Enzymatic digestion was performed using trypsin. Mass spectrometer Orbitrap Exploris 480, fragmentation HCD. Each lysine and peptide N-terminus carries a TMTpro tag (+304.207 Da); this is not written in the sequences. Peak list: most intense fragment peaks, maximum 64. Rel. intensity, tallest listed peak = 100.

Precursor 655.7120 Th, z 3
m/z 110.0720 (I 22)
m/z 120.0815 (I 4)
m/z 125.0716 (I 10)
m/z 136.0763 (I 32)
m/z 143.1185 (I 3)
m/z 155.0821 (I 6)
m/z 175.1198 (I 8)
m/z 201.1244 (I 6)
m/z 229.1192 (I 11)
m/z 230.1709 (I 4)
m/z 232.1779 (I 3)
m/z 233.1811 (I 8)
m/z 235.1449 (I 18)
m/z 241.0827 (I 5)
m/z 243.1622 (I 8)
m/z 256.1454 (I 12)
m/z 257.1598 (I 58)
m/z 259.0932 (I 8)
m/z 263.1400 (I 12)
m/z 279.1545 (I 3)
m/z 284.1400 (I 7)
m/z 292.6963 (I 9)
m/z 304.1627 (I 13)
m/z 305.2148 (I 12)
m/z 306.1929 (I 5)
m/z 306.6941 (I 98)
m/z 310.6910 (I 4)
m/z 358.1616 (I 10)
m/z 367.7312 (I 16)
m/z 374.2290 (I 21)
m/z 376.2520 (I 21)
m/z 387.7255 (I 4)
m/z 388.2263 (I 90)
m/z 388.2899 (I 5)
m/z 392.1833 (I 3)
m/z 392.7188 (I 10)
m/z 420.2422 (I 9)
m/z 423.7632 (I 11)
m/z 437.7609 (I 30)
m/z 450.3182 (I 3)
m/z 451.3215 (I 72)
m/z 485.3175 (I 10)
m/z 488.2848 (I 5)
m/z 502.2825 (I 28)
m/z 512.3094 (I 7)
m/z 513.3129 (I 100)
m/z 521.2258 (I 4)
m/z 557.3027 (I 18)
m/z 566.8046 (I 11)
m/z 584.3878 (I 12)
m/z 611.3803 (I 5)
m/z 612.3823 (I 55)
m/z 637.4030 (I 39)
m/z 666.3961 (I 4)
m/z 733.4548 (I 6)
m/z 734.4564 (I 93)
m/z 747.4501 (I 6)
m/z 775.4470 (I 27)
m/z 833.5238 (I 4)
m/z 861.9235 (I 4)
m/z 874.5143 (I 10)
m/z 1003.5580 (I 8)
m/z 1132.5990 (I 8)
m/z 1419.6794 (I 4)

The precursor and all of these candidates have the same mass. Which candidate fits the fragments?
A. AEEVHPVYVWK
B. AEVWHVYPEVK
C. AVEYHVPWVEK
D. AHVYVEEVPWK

AHVYVEEVPWK, choice D. In terms of matched b and y ions, the counts are 4 for A, 2 for B, 4 for C and 18 for D.

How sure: confident
Fragment matches:
451.3215 y1
637.4030 y2
734.4564 y3
367.7312 y3(2+)
833.5238 y4
376.2520 b1
513.3129 b2
257.1598 b2(2+)
612.3823 b3
306.6941 b3(2+)
775.4470 b4
388.2263 b4(2+)
874.5143 b5
437.7609 b5(2+)
1003.5580 b6
502.2825 b6(2+)
1132.5990 b7
566.8046 b7(2+)
310.6910 y2-NH3(2+)
485.3175 a2
584.3878 a3
747.4501 a4
201.1244 int(VE-CO)
229.1192 int(VE)
235.1449 int(VY-CO)
241.0827 int(EE-H2O)
256.1454 int(PW-CO)
259.0932 int(EE)
263.1400 int(VY)
284.1400 int(PW)
358.1616 int(VEE)
392.1833 int(YVE)
521.2258 int(YVEE)
110.0720 immonium H
136.0763 immonium Y
305.2148 tag ion